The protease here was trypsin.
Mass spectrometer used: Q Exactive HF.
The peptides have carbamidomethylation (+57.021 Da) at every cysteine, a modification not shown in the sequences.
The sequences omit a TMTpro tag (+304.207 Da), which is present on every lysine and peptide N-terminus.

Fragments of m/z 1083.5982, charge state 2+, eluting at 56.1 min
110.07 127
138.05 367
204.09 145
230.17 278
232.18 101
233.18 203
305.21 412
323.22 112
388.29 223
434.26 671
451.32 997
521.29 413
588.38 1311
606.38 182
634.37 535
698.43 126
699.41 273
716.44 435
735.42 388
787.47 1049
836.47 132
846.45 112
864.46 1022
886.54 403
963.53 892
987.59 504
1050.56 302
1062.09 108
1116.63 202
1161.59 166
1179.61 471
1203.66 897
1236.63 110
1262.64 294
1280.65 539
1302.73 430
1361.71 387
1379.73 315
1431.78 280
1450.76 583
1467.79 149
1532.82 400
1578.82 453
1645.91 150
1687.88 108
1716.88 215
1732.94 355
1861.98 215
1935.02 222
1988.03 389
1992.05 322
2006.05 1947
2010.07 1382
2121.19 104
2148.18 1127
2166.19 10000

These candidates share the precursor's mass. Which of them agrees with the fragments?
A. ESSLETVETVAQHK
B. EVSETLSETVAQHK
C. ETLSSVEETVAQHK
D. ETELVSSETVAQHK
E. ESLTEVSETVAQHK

E, sequence ESLTEVSETVAQHK.

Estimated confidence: high, 99%
Identified fragments: 2166.19: p; 588.38: y2; 787.47: y4; 864.46: b5; 451.32: y1; 1203.66: y8; 963.53: b6; 434.26: b1; 1450.76: b11; 1280.65: b9; 634.37: b3; 987.59: y6; 1179.61: b8; 1578.82: b12; 716.44: y3; 1302.73: y9; 521.29: b2; 305.21: tag ion; 886.54: y5; 1532.82: y11; 735.42: b4; 1361.71: b10-H2O; 1732.94: y13; 1379.73: b10; 1050.56: b7; 1262.64: b9-H2O; 1431.78: y10; 699.41: y3-NH3; 1116.63: y7; 606.38: a3; 1161.59: b8-H2O; 1645.91: y12; 836.47: a5; 110.07: imm(H); 698.43: y3-H2O; 846.45: b5-H2O